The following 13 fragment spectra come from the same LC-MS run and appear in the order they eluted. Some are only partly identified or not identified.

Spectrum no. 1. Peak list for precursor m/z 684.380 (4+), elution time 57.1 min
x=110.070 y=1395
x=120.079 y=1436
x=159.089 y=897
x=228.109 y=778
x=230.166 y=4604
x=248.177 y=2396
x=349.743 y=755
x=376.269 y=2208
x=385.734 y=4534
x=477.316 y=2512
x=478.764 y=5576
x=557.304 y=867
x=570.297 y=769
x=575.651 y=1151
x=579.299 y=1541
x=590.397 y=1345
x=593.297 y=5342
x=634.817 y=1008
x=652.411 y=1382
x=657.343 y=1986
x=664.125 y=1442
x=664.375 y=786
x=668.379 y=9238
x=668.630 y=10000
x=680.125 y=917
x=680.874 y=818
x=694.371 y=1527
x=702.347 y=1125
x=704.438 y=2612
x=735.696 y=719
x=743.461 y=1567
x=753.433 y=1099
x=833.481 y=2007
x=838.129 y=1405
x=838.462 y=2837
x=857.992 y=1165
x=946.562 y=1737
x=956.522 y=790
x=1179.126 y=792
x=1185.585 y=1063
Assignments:
230.166	intact tag
376.269	y1
385.734	b5(2+)
477.316	y2
478.764	b7(2+)
590.397	y3
593.297	b9(2+)
652.411	y7(2+)
668.379	parent-CH4SO(4+)
668.630	parent-CH4SO(4+) iso1
680.125	parent-NH3(4+)
704.438	y4
753.433	b5-NH3
833.481	y5
946.562	y6
956.522	b7
1185.585	b9
Proposed peptides: {"[+229.1629]-VLRGDADNDM[+15.9949]VK[+229.1629]IENLTK[+229.1629]": 0.99}
PTMs: a TMT 6/10/11-plex tag on the N-terminus, oxidation on M10, a TMT 6/10/11-plex tag on K12 and a TMT 6/10/11-plex tag on K18 | Species: Mus musculus

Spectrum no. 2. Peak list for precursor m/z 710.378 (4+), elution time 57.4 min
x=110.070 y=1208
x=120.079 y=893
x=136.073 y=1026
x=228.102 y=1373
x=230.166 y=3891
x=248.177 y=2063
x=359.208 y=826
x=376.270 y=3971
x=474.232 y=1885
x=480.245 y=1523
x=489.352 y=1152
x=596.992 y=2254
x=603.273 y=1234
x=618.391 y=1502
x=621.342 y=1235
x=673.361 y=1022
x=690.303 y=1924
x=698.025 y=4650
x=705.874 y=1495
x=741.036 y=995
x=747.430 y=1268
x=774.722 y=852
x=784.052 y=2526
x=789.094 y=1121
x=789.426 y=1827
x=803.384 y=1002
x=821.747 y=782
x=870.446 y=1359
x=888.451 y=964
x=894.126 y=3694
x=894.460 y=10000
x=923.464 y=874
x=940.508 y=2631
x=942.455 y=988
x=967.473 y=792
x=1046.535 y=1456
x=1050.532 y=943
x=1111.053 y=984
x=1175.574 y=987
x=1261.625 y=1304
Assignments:
120.079	imm(F)
230.166	intact tag
359.208	b1
376.270	y1
474.232	b2
480.245	b6(2+)
489.352	y2
596.992	b11(3+)
603.273	b3
618.391	y3
690.303	b4
698.025	b14(3+)
705.874	parent-H2O(4+)
741.036	b15(3+)
747.430	y4
784.052	b16(3+)
789.094	y16(3+)
789.426	y16(3+) iso1
803.384	b5
821.747	b17(3+)
940.508	y12(2+)
942.455	b6-NH3
1046.535	b14(2+)
1050.532	y7
1111.053	b15(2+)
1175.574	b16(2+)
1261.625	y9-NH3
Proposed peptides: {"[+229.1629]-EDESIRPFK[+229.1629]VETSDEEIK[+229.1629]": 0.99}
PTMs: a TMT 6/10/11-plex tag on the N-terminus, a TMT 6/10/11-plex tag on K9 and a TMT 6/10/11-plex tag on K18 | Species: Mus musculus

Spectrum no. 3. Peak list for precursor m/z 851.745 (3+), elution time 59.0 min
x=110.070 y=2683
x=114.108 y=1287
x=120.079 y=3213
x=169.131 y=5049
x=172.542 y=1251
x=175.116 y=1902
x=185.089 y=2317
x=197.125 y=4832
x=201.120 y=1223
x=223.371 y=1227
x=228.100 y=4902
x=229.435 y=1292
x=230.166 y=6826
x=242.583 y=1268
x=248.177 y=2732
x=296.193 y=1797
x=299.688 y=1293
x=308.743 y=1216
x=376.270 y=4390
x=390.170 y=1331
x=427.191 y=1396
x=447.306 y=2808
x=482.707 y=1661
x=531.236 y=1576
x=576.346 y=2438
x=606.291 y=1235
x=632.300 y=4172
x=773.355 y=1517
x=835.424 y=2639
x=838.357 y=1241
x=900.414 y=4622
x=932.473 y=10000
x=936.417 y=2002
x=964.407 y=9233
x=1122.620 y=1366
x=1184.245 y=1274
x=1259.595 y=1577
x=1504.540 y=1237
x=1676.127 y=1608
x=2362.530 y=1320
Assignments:
120.079	imm(F)
230.166	intact tag
296.193	int PVV
376.270	y1
447.306	y2
576.346	y3
632.300	b4
835.424	y6
900.414	b7-CH4SO
932.473	y7
936.417	a7
964.407	b7
1259.595	b10
Proposed peptides: {"[+229.1629]-EASDM[+15.9949]GQPVVFSQPGSDEAK[+229.1629]": 0.90}
PTMs: a TMT 6/10/11-plex tag on the N-terminus, oxidation on M5 and a TMT 6/10/11-plex tag on K20 | Species: Mus musculus

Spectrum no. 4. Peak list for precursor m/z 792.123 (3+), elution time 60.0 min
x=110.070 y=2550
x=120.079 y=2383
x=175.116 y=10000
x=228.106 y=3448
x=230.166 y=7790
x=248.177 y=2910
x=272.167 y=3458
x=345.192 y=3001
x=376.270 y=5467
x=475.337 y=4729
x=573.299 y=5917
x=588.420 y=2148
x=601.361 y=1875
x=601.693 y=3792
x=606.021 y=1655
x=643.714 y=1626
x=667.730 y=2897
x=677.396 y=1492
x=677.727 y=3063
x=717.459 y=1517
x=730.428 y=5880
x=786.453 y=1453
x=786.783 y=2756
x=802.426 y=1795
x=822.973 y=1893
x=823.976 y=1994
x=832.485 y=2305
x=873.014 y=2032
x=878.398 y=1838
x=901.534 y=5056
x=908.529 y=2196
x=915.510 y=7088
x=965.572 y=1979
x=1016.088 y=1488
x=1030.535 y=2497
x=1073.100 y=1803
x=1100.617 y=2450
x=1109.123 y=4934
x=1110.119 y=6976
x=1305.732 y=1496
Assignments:
175.116	y1
230.166	intact tag
345.192	b1
573.299	b3
601.361	y13(3+)
601.693	y13(3+) iso1
677.396	y15(3+)
677.727	y15(3+) iso1
730.428	b7(2+)
786.453	parent-NH3(3+)
786.783	parent-NH3(3+) iso1
802.426	y8
873.014	b10(2+)
901.534	y13(2+)
908.529	b11(2+)
915.510	y9
1030.535	y10
1100.617	b15(2+)
Proposed peptides: {"[+229.1629]-DIDGK[+229.1629]K[+229.1629]DITAALAAER": 0.99}
PTMs: a TMT 6/10/11-plex tag on the N-terminus, a TMT 6/10/11-plex tag on K5 and a TMT 6/10/11-plex tag on K6 | Species: Mus musculus

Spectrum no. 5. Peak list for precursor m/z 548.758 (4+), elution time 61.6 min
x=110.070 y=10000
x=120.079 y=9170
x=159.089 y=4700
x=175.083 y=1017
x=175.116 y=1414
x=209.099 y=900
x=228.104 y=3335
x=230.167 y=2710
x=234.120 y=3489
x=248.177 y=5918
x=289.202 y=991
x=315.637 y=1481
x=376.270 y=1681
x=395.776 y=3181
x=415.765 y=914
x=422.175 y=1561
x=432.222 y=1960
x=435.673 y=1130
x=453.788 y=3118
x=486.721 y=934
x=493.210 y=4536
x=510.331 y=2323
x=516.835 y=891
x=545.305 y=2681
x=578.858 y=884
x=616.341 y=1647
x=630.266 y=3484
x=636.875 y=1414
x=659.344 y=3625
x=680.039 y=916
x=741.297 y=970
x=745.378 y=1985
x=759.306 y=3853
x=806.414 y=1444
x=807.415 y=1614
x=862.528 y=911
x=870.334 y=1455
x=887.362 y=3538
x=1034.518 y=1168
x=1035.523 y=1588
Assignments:
110.070	imm(H)
120.079	imm(F)
159.089	imm(W)
175.116	y1
209.099	int HA
230.167	intact tag
315.637	y5(2+)
422.175	y3
435.673	y7-NH3(2+)
493.210	y4
630.266	y5
741.297	y6-H2O
759.306	y6
870.334	y7-NH3
887.362	y7
Proposed peptides: {"[+229.1629]-NFEASLDWLQEHAC[+57.0215]SR": 0.90}
PTMs: a TMT 6/10/11-plex tag on the N-terminus and carbamidomethylation on C14 | Species: Mus musculus

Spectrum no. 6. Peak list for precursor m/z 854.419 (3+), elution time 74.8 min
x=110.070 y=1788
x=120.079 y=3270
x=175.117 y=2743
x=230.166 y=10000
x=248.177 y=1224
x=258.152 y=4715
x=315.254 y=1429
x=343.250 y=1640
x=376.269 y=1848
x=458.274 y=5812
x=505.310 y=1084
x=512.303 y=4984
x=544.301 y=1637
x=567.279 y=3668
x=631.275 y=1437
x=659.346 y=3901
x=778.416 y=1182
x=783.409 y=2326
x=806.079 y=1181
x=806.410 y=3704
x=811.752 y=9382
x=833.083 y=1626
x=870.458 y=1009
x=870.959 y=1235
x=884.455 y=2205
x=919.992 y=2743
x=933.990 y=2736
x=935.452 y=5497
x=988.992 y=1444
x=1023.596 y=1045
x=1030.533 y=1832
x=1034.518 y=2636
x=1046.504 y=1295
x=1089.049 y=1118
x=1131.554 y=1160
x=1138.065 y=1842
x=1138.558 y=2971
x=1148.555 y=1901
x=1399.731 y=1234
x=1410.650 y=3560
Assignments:
120.079	imm(F)
175.117	y1
230.166	intact tag
258.152	y2-CH4SO
315.254	a1
343.250	b1
458.274	b2
631.275	y5-CH4SO
659.346	b4
778.416	a5
806.410	b5
833.083	parent-CH4SO(3+)
884.455	b11(2+)
933.990	b12(2+)
935.452	b6
1034.518	b7
1148.555	b8
1410.650	b10
Proposed peptides: {"[+229.1629]-LDSNFEVNFDK[+229.1629]VPM[+15.9949]EM[+15.9949]R": 0.99}
PTMs: a TMT 6/10/11-plex tag on the N-terminus, a TMT 6/10/11-plex tag on K11, oxidation on M14 and oxidation on M16 | Species: Mus musculus

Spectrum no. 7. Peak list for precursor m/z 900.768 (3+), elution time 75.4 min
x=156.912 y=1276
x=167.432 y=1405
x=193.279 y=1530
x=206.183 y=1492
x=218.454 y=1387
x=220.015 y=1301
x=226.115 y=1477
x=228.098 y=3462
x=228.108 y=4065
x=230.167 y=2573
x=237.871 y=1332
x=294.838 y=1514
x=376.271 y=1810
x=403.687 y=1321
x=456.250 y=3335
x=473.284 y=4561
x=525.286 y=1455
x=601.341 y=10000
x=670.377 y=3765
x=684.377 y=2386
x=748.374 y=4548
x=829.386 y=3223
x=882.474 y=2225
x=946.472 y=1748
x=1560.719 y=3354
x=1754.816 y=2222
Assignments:
230.167	intact tag
456.250	y4
473.284	b3
601.341	b4
670.377	y6
684.377	b5-CH4SO
748.374	b5
829.386	y15(2+)
882.474	b7-CH4SO
946.472	b7
1560.719	y14
1754.816	y16
Proposed peptides: {"[+229.1629]-SGVQM[+15.9949]PTPPPSGYNAWDTLPSPR": 0.90}
PTMs: a TMT 6/10/11-plex tag on the N-terminus and oxidation on M5 | Species: Mus musculus

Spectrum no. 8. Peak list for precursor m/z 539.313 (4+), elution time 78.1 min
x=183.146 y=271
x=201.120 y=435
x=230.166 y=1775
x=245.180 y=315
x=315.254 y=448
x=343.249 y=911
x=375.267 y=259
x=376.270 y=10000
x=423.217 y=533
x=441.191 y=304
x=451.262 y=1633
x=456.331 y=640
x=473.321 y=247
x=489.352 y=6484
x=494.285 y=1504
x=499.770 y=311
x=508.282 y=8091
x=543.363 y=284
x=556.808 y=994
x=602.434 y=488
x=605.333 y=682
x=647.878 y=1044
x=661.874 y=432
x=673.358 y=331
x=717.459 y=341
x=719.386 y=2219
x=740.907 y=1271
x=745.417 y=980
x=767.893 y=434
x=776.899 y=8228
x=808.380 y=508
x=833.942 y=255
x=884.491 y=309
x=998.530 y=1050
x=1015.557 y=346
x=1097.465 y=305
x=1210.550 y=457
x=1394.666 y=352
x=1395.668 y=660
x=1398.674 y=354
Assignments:
201.120	int LS
230.166	intact tag
245.180	y2(2+)
315.254	a1
343.249	b1
376.270	y1
423.217	int PPID
441.191	int PIDD
451.262	b6(2+)
456.331	b2
489.352	y2
499.770	b7-NH3(2+)
508.282	b7(2+)
543.363	b3
556.808	b8(2+)
602.434	y3
605.333	b9(2+)
661.874	b10(2+)
717.459	y4
719.386	b11(2+)
745.417	b5
767.893	b12-H2O(2+)
776.899	b12(2+)
884.491	b6-NH3
998.530	b7-NH3
1015.557	b7
Proposed peptides: {"[+229.1629]-LLSSDRNPPIDDLIK[+229.1629]": 0.99}
PTMs: a TMT 6/10/11-plex tag on the N-terminus and a TMT 6/10/11-plex tag on K15

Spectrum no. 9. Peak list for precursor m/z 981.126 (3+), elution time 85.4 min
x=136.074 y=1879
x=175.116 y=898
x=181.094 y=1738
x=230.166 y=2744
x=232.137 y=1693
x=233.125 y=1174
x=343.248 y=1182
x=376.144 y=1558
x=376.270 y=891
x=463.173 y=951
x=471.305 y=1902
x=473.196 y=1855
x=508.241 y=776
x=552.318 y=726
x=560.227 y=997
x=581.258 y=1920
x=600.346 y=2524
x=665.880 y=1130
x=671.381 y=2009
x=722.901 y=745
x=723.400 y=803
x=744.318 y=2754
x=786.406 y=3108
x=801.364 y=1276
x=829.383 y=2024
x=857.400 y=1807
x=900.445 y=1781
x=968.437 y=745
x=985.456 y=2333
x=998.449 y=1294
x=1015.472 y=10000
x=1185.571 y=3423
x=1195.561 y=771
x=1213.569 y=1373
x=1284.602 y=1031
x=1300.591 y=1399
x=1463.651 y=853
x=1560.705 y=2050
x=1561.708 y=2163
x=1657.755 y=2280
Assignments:
136.074	imm(Y)
175.116	y1
181.094	y3(2+)
230.166	intact tag
232.137	y2
343.248	b1
376.144	int PYD
463.173	int PYDS
471.305	b2
473.196	int PPYD
560.227	int PPYDS
581.258	y5
600.346	b3
671.381	b4
744.318	y6
786.406	b5
829.383	y14(2+)
857.400	y7
900.445	b6
968.437	y8-NH3
985.456	y8
998.449	b7-NH3
1015.472	b7
1185.571	y10
1195.561	b9-H2O
1213.569	b9
1284.602	b10
1300.591	y11
1463.651	y12
1560.705	y13
1561.708	y13 iso1
1657.755	y14
Proposed peptides: {"[+229.1629]-IQEADNDPTAPPYDSIQIYGYEGR": 0.99}
PTMs: a TMT 6/10/11-plex tag on the N-terminus | Species: Mus musculus

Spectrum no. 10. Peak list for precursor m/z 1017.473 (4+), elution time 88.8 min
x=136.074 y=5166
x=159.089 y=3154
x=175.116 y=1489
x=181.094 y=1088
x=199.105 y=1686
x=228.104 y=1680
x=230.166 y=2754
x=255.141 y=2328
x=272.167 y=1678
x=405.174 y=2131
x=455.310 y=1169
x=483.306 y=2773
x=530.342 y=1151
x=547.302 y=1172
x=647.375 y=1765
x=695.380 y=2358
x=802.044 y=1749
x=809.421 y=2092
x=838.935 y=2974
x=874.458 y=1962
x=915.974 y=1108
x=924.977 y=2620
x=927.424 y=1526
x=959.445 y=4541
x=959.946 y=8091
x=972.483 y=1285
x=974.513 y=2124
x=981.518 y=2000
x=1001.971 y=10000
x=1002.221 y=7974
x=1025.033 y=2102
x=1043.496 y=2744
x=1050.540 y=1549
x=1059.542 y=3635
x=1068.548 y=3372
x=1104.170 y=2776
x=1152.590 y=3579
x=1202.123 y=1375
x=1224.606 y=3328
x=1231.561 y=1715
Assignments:
136.074	imm(Y)
159.089	imm(W)
175.116	y1
230.166	intact tag
255.141	y2-NH3
272.167	y2
483.306	b3-CH4SO
547.302	b3
647.375	y5
695.380	b5-CH4SO
809.421	b6-CH4SO
959.445	y15(2+)
959.946	y15(2+) iso1
972.483	b7-CH4SO
974.513	y8
1224.606	y10
Proposed peptides: {"[+229.1629]-M[+15.9949]GLPDNYWQLSDVNRDYRVC[+57.0215]DSYPTELYVPR": 0.60}

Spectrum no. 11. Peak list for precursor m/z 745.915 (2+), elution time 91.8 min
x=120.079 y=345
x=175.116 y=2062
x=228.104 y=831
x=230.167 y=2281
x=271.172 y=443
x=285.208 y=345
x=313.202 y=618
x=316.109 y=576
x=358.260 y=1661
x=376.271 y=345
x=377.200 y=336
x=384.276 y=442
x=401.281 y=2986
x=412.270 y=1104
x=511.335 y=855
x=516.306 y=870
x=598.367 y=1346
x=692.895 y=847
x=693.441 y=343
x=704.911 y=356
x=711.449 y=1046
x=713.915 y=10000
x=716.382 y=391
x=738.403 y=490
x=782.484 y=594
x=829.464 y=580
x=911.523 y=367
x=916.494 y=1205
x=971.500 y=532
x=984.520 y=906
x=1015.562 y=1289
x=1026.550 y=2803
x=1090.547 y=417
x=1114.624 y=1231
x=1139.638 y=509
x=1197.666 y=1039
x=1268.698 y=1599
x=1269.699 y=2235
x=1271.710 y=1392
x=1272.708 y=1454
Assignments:
175.116	y1
230.167	intact tag
271.172	y2-NH3
316.109	int AED
377.200	b1
401.281	y3
412.270	b2-CH4SO
511.335	b3-CH4SO
516.306	y4
598.367	b4-CH4SO
711.449	b5-CH4SO
713.915	parent-CH4SO(2+)
716.382	y6
782.484	b6-CH4SO
829.464	y7
911.523	b7-CH4SO
916.494	y8
1015.562	y9
1026.550	b8-CH4SO
1090.547	b8
1114.624	y10
1139.638	b9-CH4SO
Proposed peptides: {"[+229.1629]-M[+15.9949]VVSIAEDLLR": 0.99}
PTMs: a TMT 6/10/11-plex tag on the N-terminus and oxidation on M1 | Species: Mus musculus

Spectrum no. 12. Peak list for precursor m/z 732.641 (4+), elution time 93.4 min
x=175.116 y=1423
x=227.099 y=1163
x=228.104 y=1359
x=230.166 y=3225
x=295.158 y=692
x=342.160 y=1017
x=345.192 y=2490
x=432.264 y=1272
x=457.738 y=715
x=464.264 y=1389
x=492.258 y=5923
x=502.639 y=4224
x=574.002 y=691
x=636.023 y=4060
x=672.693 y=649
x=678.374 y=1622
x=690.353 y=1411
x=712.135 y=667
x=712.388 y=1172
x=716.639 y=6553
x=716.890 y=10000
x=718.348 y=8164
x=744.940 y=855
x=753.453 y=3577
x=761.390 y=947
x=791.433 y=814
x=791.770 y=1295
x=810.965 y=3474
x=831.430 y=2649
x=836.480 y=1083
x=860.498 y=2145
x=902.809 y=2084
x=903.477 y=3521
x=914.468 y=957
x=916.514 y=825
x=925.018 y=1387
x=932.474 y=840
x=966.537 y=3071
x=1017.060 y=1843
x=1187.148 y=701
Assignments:
175.116	y1
227.099	int PE
230.166	intact tag
345.192	b1
432.264	y5(2+)
464.264	a2
492.258	b2
502.639	y9(3+)
574.002	y11(3+)
690.353	a4
716.639	parent-CH4SO(4+)
716.890	parent-CH4SO(4+) iso1
718.348	b4
744.940	y9-NH3(2+)
753.453	y9(2+)
810.965	y10(2+)
831.430	b5
860.498	y11(2+)
914.468	b6-H2O
916.514	y12-NH3(2+)
925.018	y12(2+)
932.474	b6
Proposed peptides: {"[+229.1629]-DFPELTM[+15.9949]EVDGK[+229.1629]VESIMK[+229.1629]R": 0.99}
PTMs: a TMT 6/10/11-plex tag on the N-terminus, oxidation on M7, a TMT 6/10/11-plex tag on K12 and a TMT 6/10/11-plex tag on K18 | Species: Mus musculus

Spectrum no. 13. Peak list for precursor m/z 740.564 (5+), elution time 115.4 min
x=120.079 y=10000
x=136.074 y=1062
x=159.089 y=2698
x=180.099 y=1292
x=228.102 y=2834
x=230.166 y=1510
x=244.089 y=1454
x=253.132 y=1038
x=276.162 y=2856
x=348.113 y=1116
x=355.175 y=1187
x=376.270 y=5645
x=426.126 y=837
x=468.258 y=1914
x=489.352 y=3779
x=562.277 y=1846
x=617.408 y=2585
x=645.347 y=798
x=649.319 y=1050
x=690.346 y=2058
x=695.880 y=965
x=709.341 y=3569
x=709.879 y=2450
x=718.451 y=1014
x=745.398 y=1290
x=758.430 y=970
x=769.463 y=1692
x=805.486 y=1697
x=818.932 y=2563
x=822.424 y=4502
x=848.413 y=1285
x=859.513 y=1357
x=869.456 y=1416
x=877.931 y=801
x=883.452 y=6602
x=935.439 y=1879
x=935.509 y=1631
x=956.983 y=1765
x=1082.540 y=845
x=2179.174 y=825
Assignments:
120.079	imm(F)
136.074	imm(Y)
159.089	imm(W)
230.166	intact tag
244.089	int NE
376.270	y1
426.126	int M[+15.9949]YD
489.352	y2
562.277	b4
617.408	y3
645.347	b5-CH4SO
709.341	b5
718.451	y4
758.430	b6-CH4SO
805.486	y5
822.424	b6
935.509	b7
1082.540	b8
Proposed peptides: {"[+229.1629]-GAM[+15.9949]GFILM[+15.9949]YDITNEESFNAVQDWSTQIK[+229.1629]": 0.90}
PTMs: a TMT 6/10/11-plex tag on the N-terminus, oxidation on M3, oxidation on M8 and a TMT 6/10/11-plex tag on K28

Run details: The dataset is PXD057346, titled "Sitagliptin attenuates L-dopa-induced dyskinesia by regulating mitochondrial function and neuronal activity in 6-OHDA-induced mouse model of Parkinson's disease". Biological source: Mus musculus. The sample: run type: fraction series; material: striatum; mixed conditions: vehicle + L-dopa and sitagliptin + L-dopa; fraction: fraction 05. Digest: trypsin. Fragmentation by HCD; spectra measured on Orbitrap Exploris 240.